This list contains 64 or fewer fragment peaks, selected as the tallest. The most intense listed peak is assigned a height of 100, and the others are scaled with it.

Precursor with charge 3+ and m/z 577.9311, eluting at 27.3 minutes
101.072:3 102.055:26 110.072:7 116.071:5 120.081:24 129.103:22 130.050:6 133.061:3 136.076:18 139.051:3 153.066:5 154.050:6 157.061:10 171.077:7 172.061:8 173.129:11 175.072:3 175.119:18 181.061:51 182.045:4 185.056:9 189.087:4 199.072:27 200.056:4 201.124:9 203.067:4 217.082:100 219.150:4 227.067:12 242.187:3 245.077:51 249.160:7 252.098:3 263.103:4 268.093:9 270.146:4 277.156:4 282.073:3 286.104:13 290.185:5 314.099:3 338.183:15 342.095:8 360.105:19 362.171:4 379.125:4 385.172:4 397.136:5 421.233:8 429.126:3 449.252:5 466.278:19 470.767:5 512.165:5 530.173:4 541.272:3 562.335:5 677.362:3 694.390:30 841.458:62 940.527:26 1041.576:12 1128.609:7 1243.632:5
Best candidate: DEDEDSTVFDIKYR
Probability: 0.99
Mods: none
Theoretical neutral mass: 1730.7635 Da
Error: +4.6 ppm
Bond coverage: 12 of 13
Protein: Membrane protein FAM174B (FAM174B, Q3ZCQ3)
Location: 146-159
Organism: Homo sapiens
Precursor neutral mass: 1730.771 Da
Fragment matches:
101.072 3 ?
102.055 26 Imm-E
110.072 7 ?
116.071 5 ?
120.081 24 Imm-F
129.103 22 ?
130.050 6 ?
133.061 3 ?
136.076 18 Imm-Y
139.051 3 ?
153.066 5 ?
154.050 6 ?
157.061 10 ?
171.077 7 int(ST-H2O)
172.061 8 ?
173.129 11 int(TV-CO)
175.072 3 int(DS-CO)
175.119 18 y1+
181.061 51 ?
182.045 4 ?
185.056 9 int(DS-H2O)
189.087 4 int(ST)
199.072 27 ?
200.056 4 ?
201.124 9 int(TV)
203.067 4 int(DS)
217.082 100 a2+
219.150 4 ?
227.067 12 b2-H2O+
242.187 3 int(IK)
245.077 51 b2+
249.160 7 ?
252.098 3 ?
263.103 4 int(FD)
268.093 9 ?
270.146 4 ?
277.156 4 ?
282.073 3 ?
286.104 13 ?
290.185 5 y4++
314.099 3 ?
338.183 15 y2+
342.095 8 b3-H2O+
360.105 19 b3+
362.171 4 int(VFD)
379.125 4 ?
385.172 4 ?
397.136 5 ?
421.233 8 y6++
429.126 3 ?
449.252 5 y3-NH3+
466.278 19 y3+
470.767 5 y7++
512.165 5 ?
530.173 4 ?
541.272 3 ?
562.335 5 y4-NH3+
677.362 3 y5-NH3+
694.390 30 y5+
841.458 62 y6+
940.527 26 y7+
1041.576 12 y8+
1128.609 7 y9+
1243.632 5 y10+

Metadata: The material is from Homo sapiens. Sample conditions: strain: EBV-transformed B-lymphoblastoid cell line; material: cells; medium: RPMI with 10% fetal calf serum; extract: HLA-DQ bound peptides, anti-DQ affinity purification and acid elution; method: nano-LC C18, Q Exactive data-dependent acquisition, positive mode. Fragmentation technique: HCD.